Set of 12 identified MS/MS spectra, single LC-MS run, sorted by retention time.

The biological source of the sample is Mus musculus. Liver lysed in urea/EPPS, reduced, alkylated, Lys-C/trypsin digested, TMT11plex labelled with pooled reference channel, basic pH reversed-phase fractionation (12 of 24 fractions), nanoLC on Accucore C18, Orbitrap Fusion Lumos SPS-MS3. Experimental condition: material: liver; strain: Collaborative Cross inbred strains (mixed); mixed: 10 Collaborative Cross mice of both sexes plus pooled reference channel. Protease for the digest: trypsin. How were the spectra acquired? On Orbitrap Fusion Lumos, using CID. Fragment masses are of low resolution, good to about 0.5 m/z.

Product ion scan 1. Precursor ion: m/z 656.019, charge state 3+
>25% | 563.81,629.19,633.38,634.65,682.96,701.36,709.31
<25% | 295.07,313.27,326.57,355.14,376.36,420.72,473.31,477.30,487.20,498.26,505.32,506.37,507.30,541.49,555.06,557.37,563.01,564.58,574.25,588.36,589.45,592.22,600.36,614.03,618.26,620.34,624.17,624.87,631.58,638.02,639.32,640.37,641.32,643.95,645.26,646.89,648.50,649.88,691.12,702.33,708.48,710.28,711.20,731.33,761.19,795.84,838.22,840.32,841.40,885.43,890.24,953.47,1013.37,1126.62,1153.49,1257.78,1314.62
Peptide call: (tmt)-EQLTPSQLMGM(ox)EK(tmt)
ID confidence: 99%
Competing matches: nothing close
Calculated monoisotopic mass: 1965.0317 Da
Intensity explained: 63%
Bond coverage: 10 of 12
Protein: Transcription factor A, mitochondrial (Tfam, P40630)
Precursor neutral mass: 1965.035 Da
Ion assignments: 355.14 [y4 2+], 376.36 [y1], 420.72 [y5 2+], 477.30 [y6 2+], 487.20 [b2], 498.26 [b7-H2O 2+], 505.32 [y2], 506.37 [y2 isotope], 507.30 [b7 2+], 541.49 [y7 2+], 563.81 [b8 2+], 600.36 [b3], 620.34 [b9-H2O 2+], 629.19 [b9 2+], 633.38 [y9 2+], 701.36 [b4], 702.33 [b4 isotope], 709.31 [y4], 710.28 [y4 isotope], 731.33 [b11 2+ or y11-H2O 2+], 840.32 [y5], 841.40 [y5 isotope], 885.43 [b6], 953.47 [y6], 1013.37 [b7], 1126.62 [b8], 1257.78 [b9], 1314.62 [b10]

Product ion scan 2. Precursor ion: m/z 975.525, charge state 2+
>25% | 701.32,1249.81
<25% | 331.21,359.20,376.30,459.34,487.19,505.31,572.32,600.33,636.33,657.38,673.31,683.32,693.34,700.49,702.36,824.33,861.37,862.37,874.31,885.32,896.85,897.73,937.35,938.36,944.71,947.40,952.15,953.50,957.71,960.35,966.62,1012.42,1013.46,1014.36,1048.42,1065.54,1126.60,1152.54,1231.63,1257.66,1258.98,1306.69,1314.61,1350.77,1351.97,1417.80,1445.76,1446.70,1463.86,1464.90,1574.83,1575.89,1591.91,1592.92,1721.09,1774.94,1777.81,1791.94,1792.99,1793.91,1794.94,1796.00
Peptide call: (tmt)-EQLTPSQLMGMEK(tmt)
ID confidence: 99%
Competing matches: nothing close
Calculated monoisotopic mass: 1949.0368 Da
Intensity explained: 78%
Bond coverage: 12 of 12
Protein: Transcription factor A, mitochondrial (Tfam, P40630)
Precursor neutral mass: 1949.035 Da
Ion assignments: 331.21 [a1], 359.20 [b1], 376.30 [y1], 459.34 [a2], 487.19 [b2], 505.31 [y2], 572.32 [a3], 600.33 [b3], 636.33 [y3], 673.31 [a4], 683.32 [b4-H2O], 693.34 [y4], 701.32 [b4], 702.36 [b4 isotope], 824.33 [y5], 885.32 [b6], 937.35 [y6], 938.36 [y6 isotope], 966.62 [precursor-H2O 2+], 1013.46 [b7], 1014.36 [b7 isotope], 1048.42 [y7-NH3], 1065.54 [y7], 1126.60 [b8], 1152.54 [y8], 1231.63 [y9-H2O], 1249.81 [y9], 1257.66 [b9], 1314.61 [b10], 1350.77 [y10], 1351.97 [y10 isotope], 1463.86 [y11], 1464.90 [y11 isotope], 1574.83 [b12], 1575.89 [b12 isotope], 1591.91 [y12], 1592.92 [y12 isotope]

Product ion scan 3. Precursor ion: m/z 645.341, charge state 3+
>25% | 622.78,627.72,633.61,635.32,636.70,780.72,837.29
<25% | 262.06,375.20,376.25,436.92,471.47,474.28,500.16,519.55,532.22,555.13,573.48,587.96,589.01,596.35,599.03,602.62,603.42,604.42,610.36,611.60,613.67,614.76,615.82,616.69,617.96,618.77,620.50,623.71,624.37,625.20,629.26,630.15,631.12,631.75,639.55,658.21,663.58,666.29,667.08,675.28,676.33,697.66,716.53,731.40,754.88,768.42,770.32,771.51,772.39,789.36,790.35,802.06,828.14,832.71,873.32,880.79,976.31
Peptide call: (tmt)-EEVALTSGEWEVLSR
ID confidence: 90%
Competing matches: nothing close
Calculated monoisotopic mass: 1932.9996 Da
Intensity explained: 24%
Bond coverage: 7 of 14
Protein: Dipeptidyl peptidase 9 (Dpp9, Q8BVG4)
Precursor neutral mass: 1933.001 Da
Ion assignments: 262.06 [y2], 375.20 [y3], 471.47 [b7-H2O 2+], 474.28 [y4], 603.42 [y5], 604.42 [y5 isotope], 658.21 [b4], 780.72 [b12 2+], 789.36 [y6], 790.35 [y6 isotope], 837.29 [b13 2+], 880.79 [b14 2+]

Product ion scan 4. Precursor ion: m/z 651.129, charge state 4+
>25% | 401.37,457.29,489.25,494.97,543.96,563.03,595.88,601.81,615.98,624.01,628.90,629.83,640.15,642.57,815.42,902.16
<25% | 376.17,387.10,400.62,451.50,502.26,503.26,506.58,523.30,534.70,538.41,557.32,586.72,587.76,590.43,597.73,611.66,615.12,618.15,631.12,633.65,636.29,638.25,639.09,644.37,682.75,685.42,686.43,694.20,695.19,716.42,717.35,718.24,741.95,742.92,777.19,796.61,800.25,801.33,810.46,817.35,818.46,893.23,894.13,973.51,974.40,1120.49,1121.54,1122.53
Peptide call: (tmt)-HGVYNPNK(tmt)IFGVTTLDIVR
ID confidence: 95%
Competing matches: nothing close
Calculated monoisotopic mass: 2600.4844 Da
Intensity explained: 26%
Bond coverage: 9 of 18
Protein: Malate dehydrogenase, mitochondrial (Mdh2, P08249)
Precursor neutral mass: 2600.487 Da
Ion assignments: 387.10 [y3], 400.62 [b5 2+], 494.97 [a3 or b9 3+], 502.26 [y4], 523.30 [b3], 543.96 [b10 3+], 595.88 [b12 3+], 615.12 [y5], 716.42 [y6], 800.25 [b5], 815.42 [b10 2+], 817.35 [y7], 973.51 [y9], 1120.49 [y10]

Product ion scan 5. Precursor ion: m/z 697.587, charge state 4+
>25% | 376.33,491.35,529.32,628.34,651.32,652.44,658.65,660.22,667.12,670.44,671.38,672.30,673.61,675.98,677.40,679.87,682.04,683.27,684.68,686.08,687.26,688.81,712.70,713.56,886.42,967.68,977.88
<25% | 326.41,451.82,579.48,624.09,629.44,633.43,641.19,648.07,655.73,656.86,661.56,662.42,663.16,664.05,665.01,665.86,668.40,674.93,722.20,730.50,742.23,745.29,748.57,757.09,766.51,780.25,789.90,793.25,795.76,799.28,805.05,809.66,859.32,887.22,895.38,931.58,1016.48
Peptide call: (tmt)-TVVVNC(cam)NPETVSTDFDEC(cam)DK(tmt)
ID confidence: 99%
Competing matches: nothing close
Calculated monoisotopic mass: 2786.3145 Da
Intensity explained: 21%
Bond coverage: 11 of 19
Protein: Carbamoyl-phosphate synthase [ammonia], mitochondrial (Cps1, Q8C196)
Precursor neutral mass: 2786.319 Da
Ion assignments: 326.41 [y3 2+], 376.33 [y1], 491.35 [y2], 529.32 [b3], 579.48 [y7 2+], 628.34 [b4], 651.32 [y3], 652.44 [y3 isotope], 672.30 [b10 2+], 722.20 [b11 2+], 780.25 [y4], 886.42 [y13 2+], 895.38 [y5], 1016.48 [b7]

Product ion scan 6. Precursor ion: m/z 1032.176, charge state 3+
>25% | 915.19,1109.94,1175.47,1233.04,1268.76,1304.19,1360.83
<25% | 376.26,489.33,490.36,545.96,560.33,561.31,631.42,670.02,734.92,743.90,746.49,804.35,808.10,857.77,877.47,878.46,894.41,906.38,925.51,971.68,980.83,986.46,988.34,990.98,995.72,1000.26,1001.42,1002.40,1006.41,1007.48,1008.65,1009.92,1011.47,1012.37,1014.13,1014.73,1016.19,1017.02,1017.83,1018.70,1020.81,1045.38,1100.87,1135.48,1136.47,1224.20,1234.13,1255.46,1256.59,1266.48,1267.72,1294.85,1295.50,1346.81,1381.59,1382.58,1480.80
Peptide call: (tmt)-GHGALNDLTFTEEVDMEEMDAALK(tmt)
ID confidence: 99%
Competing matches: nothing close
Calculated monoisotopic mass: 3093.5040 Da
Intensity explained: 50%
Bond coverage: 13 of 23
Protein: Inter-alpha-trypsin inhibitor heavy chain H3 (Itih3, Q61704)
Precursor neutral mass: 3093.506 Da
Ion assignments: 376.26 [y1], 489.33 [y2], 490.36 [y2 isotope], 560.33 [y3], 561.31 [y3 isotope], 631.42 [y4], 746.49 [y5], 808.10 [b13 2+], 857.77 [b14 2+], 877.47 [y6], 878.46 [y6 isotope], 894.41 [b7], 915.19 [b15 2+], 980.83 [b16 2+], 1006.41 [y7], 1007.48 [b8], 1008.65 [b8 isotope], 1109.94 [b18 2+], 1135.48 [y8], 1136.47 [y8 isotope], 1175.47 [b19 2+], 1233.04 [b20 2+], 1266.48 [y9], 1381.59 [y10], 1382.58 [y10 isotope], 1480.80 [y11]

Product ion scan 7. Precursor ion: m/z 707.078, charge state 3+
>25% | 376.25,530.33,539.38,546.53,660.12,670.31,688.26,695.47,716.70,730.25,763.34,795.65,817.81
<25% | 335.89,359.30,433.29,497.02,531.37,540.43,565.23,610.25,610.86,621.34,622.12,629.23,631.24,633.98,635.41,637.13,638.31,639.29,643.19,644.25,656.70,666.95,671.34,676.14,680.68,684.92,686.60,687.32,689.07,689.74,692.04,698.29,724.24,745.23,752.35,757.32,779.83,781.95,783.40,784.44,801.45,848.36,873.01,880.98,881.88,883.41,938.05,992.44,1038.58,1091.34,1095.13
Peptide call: (tmt)-YNSLGDLVQVLGTPGK(tmt)
ID confidence: 99%
Competing matches: nothing close
Calculated monoisotopic mass: 2118.2090 Da
Intensity explained: 47%
Bond coverage: 11 of 15
Protein: NHL repeat-containing protein 3 (Nhlrc3, Q8CCH2)
Precursor neutral mass: 2118.212 Da
Ion assignments: 376.25 [y1], 433.29 [y2], 530.33 [y3], 531.37 [y3 isotope], 546.53 [b8 2+], 610.25 [b9 2+], 621.34 [y10 2+], 631.24 [y4], 660.12 [b10 2+], 688.26 [y5], 689.07 [y5 isotope], 716.70 [b11 2+], 745.23 [b12 2+], 763.34 [y13 2+], 795.65 [b13 2+], 801.45 [y6], 883.41 [y7-NH3], 992.44 [b7], 1091.34 [b8]

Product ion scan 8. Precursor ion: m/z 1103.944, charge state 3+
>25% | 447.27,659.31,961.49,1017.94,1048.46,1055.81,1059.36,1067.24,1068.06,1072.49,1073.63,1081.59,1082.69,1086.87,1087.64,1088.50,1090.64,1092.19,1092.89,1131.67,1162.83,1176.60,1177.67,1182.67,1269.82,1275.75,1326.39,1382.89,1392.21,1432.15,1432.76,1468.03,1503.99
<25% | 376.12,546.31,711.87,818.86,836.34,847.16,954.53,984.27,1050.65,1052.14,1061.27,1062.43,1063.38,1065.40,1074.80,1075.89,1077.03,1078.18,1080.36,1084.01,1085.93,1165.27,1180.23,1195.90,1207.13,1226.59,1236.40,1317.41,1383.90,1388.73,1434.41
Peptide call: (tmt)-LQVEHPVTEC(cam)ITGLDLVQEM(ox)ILVAK(tmt)
ID confidence: 99%
Competing matches: nothing close
Calculated monoisotopic mass: 3308.8130 Da
Intensity explained: 49%
Bond coverage: 14 of 24
Protein: Propionyl-CoA carboxylase alpha chain, mitochondrial (Pcca, Q91ZA3)
Precursor neutral mass: 3308.810 Da
Ion assignments: 376.12 [y1], 447.27 [y2], 546.31 [y3], 659.31 [y4], 711.87 [b10 2+], 818.86 [b12 2+], 836.34 [b5], 961.49 [b15 2+], 1017.94 [b16 2+], 1048.46 [y7], 1068.06 [b17 2+], 1131.67 [b18 2+], 1176.60 [y8], 1177.67 [y8 isotope], 1180.23 [y19-H2O 2+], 1195.90 [b19 2+], 1269.82 [b20 2+], 1275.75 [y9], 1326.39 [b21 2+], 1382.89 [b22 2+], 1388.73 [y10], 1432.15 [b23 2+], 1468.03 [b24 2+], 1503.99 [y11]

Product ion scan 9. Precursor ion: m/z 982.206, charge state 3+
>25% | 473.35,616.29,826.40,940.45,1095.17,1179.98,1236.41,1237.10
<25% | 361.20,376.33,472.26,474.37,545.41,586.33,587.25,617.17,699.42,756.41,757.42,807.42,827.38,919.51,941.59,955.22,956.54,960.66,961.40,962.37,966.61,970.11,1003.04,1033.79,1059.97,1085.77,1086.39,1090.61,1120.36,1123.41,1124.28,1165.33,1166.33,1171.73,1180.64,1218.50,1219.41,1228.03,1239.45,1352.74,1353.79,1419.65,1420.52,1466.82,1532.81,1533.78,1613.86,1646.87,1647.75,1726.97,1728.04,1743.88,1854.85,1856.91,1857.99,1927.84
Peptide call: (tmt)-MLAAPINPSDINM(ox)IQGNYGLLPK(tmt)
ID confidence: 99%
Competing matches: nothing close
Calculated monoisotopic mass: 2943.5968 Da
Intensity explained: 75%
Bond coverage: 19 of 22
Protein: Enoyl-[acyl-carrier-protein] reductase, mitochondrial (Mecr, Q9DCS3)
Precursor neutral mass: 2943.596 Da
Ion assignments: 361.20 [b1], 376.33 [y1], 473.35 [y2], 545.41 [b3], 586.33 [y3], 587.25 [y3 isotope], 616.29 [b4], 617.17 [b4 isotope], 699.42 [y4], 756.41 [y5], 757.42 [y5 isotope], 807.42 [b13 2+], 826.40 [b6], 827.38 [b6 isotope], 919.51 [y6], 940.45 [b7], 941.59 [b7 isotope], 956.54 [b16 2+], 1003.04 [y16 2+], 1033.79 [y7], 1059.97 [y17 2+], 1090.61 [y8], 1095.17 [b18 2+], 1123.41 [b19 2+], 1165.33 [y19 2+], 1179.98 [b20 2+], 1218.50 [y9], 1219.41 [y9 isotope], 1236.41 [y21 2+], 1237.10 [b21 2+], 1239.45 [b10], 1352.74 [b11], 1353.79 [b11 isotope], 1466.82 [b12], 1613.86 [b13], 1726.97 [b14], 1728.04 [b14 isotope], 1854.85 [b15]

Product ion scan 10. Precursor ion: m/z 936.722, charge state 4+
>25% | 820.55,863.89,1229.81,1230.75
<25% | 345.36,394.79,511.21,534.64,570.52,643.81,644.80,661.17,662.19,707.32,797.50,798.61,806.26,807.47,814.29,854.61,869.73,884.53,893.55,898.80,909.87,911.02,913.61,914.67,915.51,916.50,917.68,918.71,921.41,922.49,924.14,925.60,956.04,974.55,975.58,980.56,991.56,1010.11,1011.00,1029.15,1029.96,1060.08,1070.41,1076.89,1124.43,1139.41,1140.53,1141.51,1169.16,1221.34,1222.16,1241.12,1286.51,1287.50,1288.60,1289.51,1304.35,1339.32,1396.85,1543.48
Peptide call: (tmt)-DGM(ox)GTVFDAFPDQVAIQLNDTHPALAIPELM(ox)R
ID confidence: 90%
Competing matches: nothing close
Calculated monoisotopic mass: 3742.8538 Da
Intensity explained: 33%
Bond coverage: 9 of 31
Protein: Glycogen phosphorylase, liver form (Pygl, Q9ET01)
Precursor neutral mass: 3742.859 Da
Ion assignments: 661.17 [y5], 707.32 [b5], 797.50 [y14 2+], 806.26 [b6], 820.55 [y22 3+], 974.55 [y17 2+], 1010.11 [y18 2+], 1139.41 [b9], 1140.53 [b9 isotope], 1229.81 [y22 2+], 1241.12 [b21 2+], 1286.51 [b10]

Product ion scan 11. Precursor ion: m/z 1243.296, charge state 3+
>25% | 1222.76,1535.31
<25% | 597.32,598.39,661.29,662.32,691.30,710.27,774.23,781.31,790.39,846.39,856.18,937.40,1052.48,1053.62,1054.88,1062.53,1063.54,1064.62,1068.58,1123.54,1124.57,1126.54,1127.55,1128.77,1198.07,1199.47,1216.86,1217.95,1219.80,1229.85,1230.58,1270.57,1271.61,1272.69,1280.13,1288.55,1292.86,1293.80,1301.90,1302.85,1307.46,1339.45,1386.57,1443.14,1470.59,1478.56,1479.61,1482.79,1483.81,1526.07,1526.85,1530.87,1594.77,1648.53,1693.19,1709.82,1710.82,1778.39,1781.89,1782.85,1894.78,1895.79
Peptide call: (tmt)-DGMGTVFDAFPDQVAIQLNDTHPALAIPELM(ox)R
ID confidence: 90%
Competing matches: nothing close
Calculated monoisotopic mass: 3726.8589 Da
Intensity explained: 19%
Bond coverage: 9 of 31
Protein: Glycogen phosphorylase, liver form (Pygl, Q9ET01)
Precursor neutral mass: 3726.866 Da
Ion assignments: 661.29 [y5], 662.32 [y5 isotope], 691.30 [b5], 790.39 [b6], 937.40 [b7], 1052.48 [b8], 1123.54 [b9 or y20 2+], 1126.54 [y10], 1229.85 [y22 2+], 1270.57 [b10], 1301.90 [b22 2+], 1482.79 [b12], 1483.81 [b12 isotope], 1709.82 [b14]

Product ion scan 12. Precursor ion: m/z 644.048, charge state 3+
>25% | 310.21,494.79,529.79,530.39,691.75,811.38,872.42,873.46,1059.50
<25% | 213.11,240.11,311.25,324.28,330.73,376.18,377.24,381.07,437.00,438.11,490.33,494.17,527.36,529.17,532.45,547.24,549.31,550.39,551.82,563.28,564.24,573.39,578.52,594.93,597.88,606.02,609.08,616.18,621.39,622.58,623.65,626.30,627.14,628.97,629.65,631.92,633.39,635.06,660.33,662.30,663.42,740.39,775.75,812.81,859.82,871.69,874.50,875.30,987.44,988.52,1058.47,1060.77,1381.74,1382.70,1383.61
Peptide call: (tmt)-IALTMDLAPLLPAAPPP
ID confidence: 99%
Competing matches: nothing close
Calculated monoisotopic mass: 1929.1212 Da
Intensity explained: 54%
Bond coverage: 9 of 16
Protein: UPF0598 protein C8orf82 homolog (Q8VE95)
Precursor neutral mass: 1929.122 Da
Ion assignments: 213.11 [y2], 310.21 [y3], 527.36 [b3], 529.79 [b8 2+], 549.31 [y6], 550.39 [y6 isotope], 578.52 [b9 2+], 635.06 [b10 2+], 662.30 [y7], 691.75 [b11 2+], 775.75 [b13 2+], 811.38 [b14 2+], 872.42 [y9], 987.44 [b7], 1058.47 [b8], 1381.74 [b11]